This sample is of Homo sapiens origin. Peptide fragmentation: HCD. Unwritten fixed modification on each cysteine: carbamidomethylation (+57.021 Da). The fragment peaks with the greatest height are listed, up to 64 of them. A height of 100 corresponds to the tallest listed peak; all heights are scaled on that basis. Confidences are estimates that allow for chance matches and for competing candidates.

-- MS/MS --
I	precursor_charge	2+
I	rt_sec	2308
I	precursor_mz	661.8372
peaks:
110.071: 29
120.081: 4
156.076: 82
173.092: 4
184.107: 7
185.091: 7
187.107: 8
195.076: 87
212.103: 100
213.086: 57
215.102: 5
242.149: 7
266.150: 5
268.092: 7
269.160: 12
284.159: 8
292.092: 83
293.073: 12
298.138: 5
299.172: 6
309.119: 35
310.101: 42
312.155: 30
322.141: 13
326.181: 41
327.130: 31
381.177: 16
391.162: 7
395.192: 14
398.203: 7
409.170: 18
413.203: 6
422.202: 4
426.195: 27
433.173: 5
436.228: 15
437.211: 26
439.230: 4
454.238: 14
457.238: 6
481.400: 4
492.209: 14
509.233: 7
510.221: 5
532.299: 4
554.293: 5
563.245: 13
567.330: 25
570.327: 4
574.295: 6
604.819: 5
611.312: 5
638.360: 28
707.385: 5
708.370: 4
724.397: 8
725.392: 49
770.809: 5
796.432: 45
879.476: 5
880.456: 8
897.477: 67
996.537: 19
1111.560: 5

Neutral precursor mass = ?
1321.660 Da. Working: subtract the proton mass 1.00728 from the m/z, then multiply by 2.

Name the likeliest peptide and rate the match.
1) NPDVTASALQGLH (99%)

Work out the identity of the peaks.
imm. H = 110.071 | y(1) = 156.076 | int(TA) = 173.092 | a(2) = 184.107 | int(PD-28) = 185.091 | int(DV-28) = 187.107 | b(2)-17 = 195.076 | b(2) = 212.103 | int(PD) = 213.086 | int(DV) = 215.102 | int(LQ) = 242.149 | y(2) = 269.160 | int(LQG) = 299.172 | b(3)-18 = 309.119 | b(3)-17 = 310.101 | int(PDV) = 312.155 | y(3) = 326.181 | b(3) = 327.130 | a(4) = 398.203 | b(4)-17 = 409.170 | int(PDVT) = 413.203 | b(4) = 426.195 | y(4)-18 = 436.228 | y(4)-17 = 437.211 | y(4) = 454.238 | b(5)-18 = 509.233 | b(5)-17 = 510.221 | y(5) = 567.330 | y(12)^2 = 604.819 | y(6) = 638.360 | y(7)-18 = 707.385 | y(7)-17 = 708.370 | y(7) = 725.392 | y(8) = 796.432 | y(9)-17 = 880.456 | y(9) = 897.477 | y(10) = 996.537

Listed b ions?
b2, b3 and b4.

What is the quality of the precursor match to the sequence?
The mass error is -2.1 ppm, as the calculated m/z is 661.8386.